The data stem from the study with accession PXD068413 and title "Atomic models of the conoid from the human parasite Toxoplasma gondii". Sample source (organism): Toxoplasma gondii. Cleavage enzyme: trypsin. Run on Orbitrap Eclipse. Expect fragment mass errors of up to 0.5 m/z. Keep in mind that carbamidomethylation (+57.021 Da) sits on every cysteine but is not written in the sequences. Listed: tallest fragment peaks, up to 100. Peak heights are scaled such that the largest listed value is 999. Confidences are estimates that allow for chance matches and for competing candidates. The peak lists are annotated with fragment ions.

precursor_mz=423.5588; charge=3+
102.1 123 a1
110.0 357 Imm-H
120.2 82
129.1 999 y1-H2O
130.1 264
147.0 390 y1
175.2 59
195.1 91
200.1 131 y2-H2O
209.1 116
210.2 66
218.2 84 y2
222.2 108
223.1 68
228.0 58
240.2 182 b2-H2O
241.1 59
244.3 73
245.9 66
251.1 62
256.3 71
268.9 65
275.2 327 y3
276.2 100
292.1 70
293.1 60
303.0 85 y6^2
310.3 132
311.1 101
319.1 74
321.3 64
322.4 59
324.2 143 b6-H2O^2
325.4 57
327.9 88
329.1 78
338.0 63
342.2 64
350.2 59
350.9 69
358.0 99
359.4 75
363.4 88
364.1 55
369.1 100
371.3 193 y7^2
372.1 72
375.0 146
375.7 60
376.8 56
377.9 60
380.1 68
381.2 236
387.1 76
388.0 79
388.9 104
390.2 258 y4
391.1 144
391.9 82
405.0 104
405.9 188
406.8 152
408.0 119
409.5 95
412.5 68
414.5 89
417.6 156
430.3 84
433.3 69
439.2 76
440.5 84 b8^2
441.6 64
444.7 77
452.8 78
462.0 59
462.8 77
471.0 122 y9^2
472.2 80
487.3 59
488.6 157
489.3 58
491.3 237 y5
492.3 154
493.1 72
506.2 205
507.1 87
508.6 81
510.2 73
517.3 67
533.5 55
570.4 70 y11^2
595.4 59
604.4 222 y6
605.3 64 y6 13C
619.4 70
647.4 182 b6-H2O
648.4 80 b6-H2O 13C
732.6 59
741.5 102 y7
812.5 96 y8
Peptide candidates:
#1 EKAQAHLTN[Deamidated]GAK: 95%
Error: +2.0 ppm
Bond coverage: 10 of 11
Protein: Glyceraldehyde-3-phosphate dehydrogenase (GAPDH1, A0A125YJ40)
Species: Toxoplasma gondii
Precursor neutral mass: 1267.655 Da
Order not shown by the fragments: K2-A3